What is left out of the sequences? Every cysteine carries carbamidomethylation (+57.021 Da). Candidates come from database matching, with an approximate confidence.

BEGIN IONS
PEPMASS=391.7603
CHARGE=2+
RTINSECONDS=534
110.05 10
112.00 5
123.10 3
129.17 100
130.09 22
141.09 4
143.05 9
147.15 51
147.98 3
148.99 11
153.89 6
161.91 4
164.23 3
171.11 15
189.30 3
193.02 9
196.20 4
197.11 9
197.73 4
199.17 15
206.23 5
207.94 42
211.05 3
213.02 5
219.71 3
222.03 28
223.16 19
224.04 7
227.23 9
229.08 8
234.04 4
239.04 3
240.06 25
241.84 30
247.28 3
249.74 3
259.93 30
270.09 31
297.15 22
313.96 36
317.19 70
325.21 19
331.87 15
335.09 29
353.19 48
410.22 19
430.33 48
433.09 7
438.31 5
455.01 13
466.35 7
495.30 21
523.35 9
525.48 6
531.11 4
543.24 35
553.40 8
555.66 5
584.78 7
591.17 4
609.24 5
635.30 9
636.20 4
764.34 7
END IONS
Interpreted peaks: y1-H2O at 129.17, y3 at 317.19, y1 at 147.15, y4 at 430.33, b3 at 353.19, y5 at 543.24, y2 at 259.93, b3-H2O at 335.09, b2-H2O at 222.03, b2 at 240.06, a3 at 325.21, b5 at 523.35, b4 at 466.35, b1 at 112.00, a4 at 438.31
First choice: (-17.03)-QKLLGLK (prob. 99%)
Monoisotopic mass: 781.5062 Da; Precursor mass error: -0.2 ppm; Explained intensity: 50%; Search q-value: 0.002; Measured neutral mass: 781.506 Da; Residues the ladder does not order: none

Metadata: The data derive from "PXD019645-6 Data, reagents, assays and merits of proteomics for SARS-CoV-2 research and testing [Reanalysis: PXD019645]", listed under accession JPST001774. Peptides were generated by digestion with trypsin. The mass spectrometer used for acquisition was Orbitrap Fusion Lumos. Low-resolution MS/MS; allow 0.5 m/z on fragment masses.